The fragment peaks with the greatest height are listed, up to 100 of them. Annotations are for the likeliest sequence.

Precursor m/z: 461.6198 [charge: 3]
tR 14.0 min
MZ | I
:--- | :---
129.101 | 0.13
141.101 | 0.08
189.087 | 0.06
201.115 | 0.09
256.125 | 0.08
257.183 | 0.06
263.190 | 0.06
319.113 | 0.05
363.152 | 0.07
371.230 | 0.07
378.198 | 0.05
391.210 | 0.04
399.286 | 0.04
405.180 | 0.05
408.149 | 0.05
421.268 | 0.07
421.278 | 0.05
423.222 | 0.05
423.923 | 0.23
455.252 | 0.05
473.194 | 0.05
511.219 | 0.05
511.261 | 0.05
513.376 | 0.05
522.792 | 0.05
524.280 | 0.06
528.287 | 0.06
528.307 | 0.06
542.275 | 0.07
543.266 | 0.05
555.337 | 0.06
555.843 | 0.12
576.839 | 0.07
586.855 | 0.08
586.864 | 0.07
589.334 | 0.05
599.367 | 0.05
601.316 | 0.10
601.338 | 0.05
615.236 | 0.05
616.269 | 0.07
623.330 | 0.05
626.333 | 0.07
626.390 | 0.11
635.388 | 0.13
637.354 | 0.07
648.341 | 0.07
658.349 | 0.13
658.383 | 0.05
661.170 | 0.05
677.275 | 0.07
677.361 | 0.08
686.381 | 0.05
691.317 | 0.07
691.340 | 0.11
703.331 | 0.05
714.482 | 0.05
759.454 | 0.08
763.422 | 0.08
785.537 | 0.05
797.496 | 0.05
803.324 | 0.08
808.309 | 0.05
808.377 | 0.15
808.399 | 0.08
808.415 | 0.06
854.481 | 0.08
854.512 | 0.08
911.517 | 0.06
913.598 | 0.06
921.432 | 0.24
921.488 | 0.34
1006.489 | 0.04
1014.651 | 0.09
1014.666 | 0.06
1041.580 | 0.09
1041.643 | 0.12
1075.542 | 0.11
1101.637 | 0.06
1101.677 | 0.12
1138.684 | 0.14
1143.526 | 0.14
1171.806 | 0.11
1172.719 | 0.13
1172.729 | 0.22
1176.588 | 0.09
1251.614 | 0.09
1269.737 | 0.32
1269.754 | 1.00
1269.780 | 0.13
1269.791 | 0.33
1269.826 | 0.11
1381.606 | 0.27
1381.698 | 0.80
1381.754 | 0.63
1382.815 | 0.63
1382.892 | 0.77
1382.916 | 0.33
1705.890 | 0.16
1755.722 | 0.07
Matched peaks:
714.482 y7
785.537 y8
913.598 y10
1014.651 y11
1101.677 y12
1172.719 y13
586.855 y13^2
1269.754 y14
635.388 y14^2
423.923 y14^3
576.839 b13^2
626.390 b14^2
Putative peptide: IPASTGAAKAVGKVI (confidence 90%)
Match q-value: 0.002 | Organism: Homo sapiens | Neutral mass: 1381.838 Da | Order taken from the database: G6-A7, K9-K13

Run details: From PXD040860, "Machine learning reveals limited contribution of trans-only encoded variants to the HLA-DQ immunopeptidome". Origin (species): Homo sapiens. Conditions of this sample: run type: fraction series; strain: IHW09075; material: HLA-homozygous B lymphoblastoid cells; medium: RPMI with 15% fetal bovine serum and sodium pyruvate; extract: HLA-DQ-bound peptides (SPVL3 antibody affinity eluate); fraction: RP-HPLC fraction 19. The peptides under study were measured in the absence of a protease digestion step. Spectra were acquired on TripleTOF 5600.